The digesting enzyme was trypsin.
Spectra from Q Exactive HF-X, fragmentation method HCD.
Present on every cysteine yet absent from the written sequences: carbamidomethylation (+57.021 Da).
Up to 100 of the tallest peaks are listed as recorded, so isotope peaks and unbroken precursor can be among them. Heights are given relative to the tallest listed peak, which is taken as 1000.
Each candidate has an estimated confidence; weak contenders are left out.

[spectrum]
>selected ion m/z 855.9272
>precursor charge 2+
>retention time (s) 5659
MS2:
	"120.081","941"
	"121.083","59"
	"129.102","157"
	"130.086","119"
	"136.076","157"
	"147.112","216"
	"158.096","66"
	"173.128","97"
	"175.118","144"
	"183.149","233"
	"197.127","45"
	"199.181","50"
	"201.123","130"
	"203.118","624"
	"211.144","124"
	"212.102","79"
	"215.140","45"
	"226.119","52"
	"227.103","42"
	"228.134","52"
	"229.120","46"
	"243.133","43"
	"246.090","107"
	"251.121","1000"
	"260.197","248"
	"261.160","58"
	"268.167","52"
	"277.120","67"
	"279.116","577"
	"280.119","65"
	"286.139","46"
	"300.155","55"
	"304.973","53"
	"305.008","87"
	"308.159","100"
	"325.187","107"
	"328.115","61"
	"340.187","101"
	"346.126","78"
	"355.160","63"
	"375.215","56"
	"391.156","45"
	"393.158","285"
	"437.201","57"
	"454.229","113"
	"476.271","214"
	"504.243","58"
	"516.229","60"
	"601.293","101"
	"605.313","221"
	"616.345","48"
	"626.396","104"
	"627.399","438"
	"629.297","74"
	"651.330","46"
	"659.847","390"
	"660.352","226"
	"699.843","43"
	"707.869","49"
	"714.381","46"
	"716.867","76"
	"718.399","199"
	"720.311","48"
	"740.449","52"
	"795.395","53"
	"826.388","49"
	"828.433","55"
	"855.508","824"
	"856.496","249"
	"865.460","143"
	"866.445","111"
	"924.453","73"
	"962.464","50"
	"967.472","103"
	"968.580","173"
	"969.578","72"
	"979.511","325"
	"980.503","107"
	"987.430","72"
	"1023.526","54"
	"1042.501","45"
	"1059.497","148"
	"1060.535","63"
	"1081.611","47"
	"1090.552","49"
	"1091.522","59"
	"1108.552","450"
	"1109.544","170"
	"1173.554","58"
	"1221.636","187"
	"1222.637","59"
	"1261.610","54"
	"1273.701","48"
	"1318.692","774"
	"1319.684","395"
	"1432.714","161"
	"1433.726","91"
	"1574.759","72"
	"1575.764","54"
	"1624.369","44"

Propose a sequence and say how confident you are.
FMNPLENFLETDIK
Confidence in the match: 0.99
Lower-ranked matches: none in contention

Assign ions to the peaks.
- 120.081: imm(F)
- 121.083: imm(F)+i
- 129.102: y1-18
- 130.086: y1-17
- 147.112: y1
- 183.149: internal PL-28
- 201.123: internal DI-28
- 211.144: internal PL
- 212.102: internal NP
- 215.140: internal LE-28
- 229.120: internal DI
- 243.133: internal LE
- 246.090: internal MN
- 251.121: a2
- 260.197: y2
- 261.160: internal FL
- 279.116: b2
- 280.119: b2+i
- 325.187: internal NPL
- 328.115: internal ETD-18
- 340.187: internal PLE
- 346.126: internal ETD
- 393.158: b3
- 454.229: internal NPLE
- 476.271: y4
- 504.243: internal LENF
- 601.293: internal PLENF
- 605.313: y5
- 651.330: y11-17^2
- 659.847: y11^2
- 660.352: y11^2+i
- 707.869: y12-18^2
- 714.381: internal PLENFL
- 716.867: y12^2
- 718.399: y6
- 865.460: y7
- 979.511: y8
- 1090.552: y9-18
- 1091.522: y9-17
- 1108.552: y9
- 1221.636: y10
- 1222.637: y10+i
- 1318.692: y11
- 1319.684: y11+i

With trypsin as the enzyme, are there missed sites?
Count: 0.

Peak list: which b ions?
b2 and b3.